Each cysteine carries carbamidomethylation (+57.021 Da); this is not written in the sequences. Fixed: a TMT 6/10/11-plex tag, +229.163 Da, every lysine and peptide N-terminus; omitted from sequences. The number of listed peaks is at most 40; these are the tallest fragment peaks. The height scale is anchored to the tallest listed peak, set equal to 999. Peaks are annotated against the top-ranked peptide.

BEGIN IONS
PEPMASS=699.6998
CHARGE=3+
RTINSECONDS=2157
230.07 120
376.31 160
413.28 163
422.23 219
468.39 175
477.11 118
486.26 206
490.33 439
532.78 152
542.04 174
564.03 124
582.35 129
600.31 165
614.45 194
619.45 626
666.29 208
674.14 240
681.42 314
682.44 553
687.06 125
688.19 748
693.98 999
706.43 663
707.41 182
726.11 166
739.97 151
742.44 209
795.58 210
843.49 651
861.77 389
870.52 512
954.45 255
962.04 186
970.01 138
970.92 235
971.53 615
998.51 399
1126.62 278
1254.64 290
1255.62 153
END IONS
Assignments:
mz,ion
376.31,y1 +K
490.33,y2 +N
619.45,y3 +E
706.43,y4 +S
843.49,y5 +H
422.23,y5^2+
971.53,y6 +Q
998.51,b6
1126.62,b7 +Q
564.03,b7^2+
1254.64,b8 +Q
739.97,b10^2+ +HS
861.77,b12^2+ +EN
468.39,b2-18
795.58,b11-18^2+
486.26,b2 or y6^2+
614.45,y8^2+ or b3
742.44,b4 or y10^2+
870.52,b5 or y12^2+
693.98,precursor-18^3+
707.41,y4 isotope
1255.62,b8 isotope
Proposed sequence: QQQQQQQQHSENK (prob. 99%)
Modifications: only the fixed ones | Elemental formula: C80[13C]8H143N27[15N]2O30 | Explained intensity: 65% | Cleavages seen: 7 of 12 | Protein: ATP-dependent RNA helicase DHX29 (DHX29, Q7Z478) | Taxon: Homo sapiens | Neutral mass: 2096.078 Da | Residues whose order the peaks leave open: Q1-Q6

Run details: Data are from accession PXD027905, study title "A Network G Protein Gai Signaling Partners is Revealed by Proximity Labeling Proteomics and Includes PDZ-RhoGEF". The sample originates from Homo sapiens. The proteins were cleaved with trypsin. Recorded with CID fragmentation (instrument: Orbitrap Fusion). Fragments were measured at unit resolution, so match them within 0.5 m/z.